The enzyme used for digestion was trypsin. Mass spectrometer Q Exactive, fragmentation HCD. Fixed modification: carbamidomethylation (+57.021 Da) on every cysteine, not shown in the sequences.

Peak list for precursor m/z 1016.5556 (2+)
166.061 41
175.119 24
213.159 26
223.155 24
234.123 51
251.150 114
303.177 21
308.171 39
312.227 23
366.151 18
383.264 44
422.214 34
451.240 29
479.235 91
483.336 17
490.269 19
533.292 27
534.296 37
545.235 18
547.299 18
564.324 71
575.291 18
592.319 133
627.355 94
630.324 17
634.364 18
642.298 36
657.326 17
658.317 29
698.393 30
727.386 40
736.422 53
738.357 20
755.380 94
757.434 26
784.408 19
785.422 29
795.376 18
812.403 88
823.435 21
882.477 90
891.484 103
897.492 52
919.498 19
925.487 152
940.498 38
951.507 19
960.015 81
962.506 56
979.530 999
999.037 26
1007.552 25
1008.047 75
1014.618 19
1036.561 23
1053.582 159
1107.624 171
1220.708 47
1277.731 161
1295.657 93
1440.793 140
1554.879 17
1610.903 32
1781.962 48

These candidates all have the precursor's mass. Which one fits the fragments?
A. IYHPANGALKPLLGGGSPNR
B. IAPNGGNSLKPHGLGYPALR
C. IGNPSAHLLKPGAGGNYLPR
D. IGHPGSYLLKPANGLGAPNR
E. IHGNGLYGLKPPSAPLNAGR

Result: E, IHGNGLYGLKPPSAPLNAGR. Matched b and y fragment ions: 3 for A, 2 for B, 2 for C, 4 for D and 25 for E.

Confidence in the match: very high, 99%
Peak identities: y1+ at 175.12, a2+ at 223.16, b2+ at 251.15, y3+ at 303.18, b3+ at 308.17, internal HGNG at 366.15, b4+ at 422.21, a5+ at 451.24, b5+ at 479.24, y10++ at 490.27, a6+ at 564.32, b6-NH3+ at 575.29, b6+ at 592.32, y6+ at 627.36, y7+ at 698.39, a7+ at 727.39, b7-NH3+ at 738.36, b7+ at 755.38, a8+ at 784.41, y8+ at 785.42, b8-NH3+ at 795.38, b8+ at 812.40, y9+ at 882.48, y18++ at 891.48, a9+ at 897.49, b9+ at 925.49, y19-NH3++ at 951.51, y19++ at 960.02, y10-NH3+ at 962.51, y10+ at 979.53, prec-H2O++ at 1007.55, prec-NH3++ at 1008.05, b10-NH3+ at 1036.56, b10+ at 1053.58, y11+ at 1107.62, y12+ at 1220.71, y13+ at 1277.73, y14+ at 1440.79, y16+ at 1610.90, y18+ at 1781.96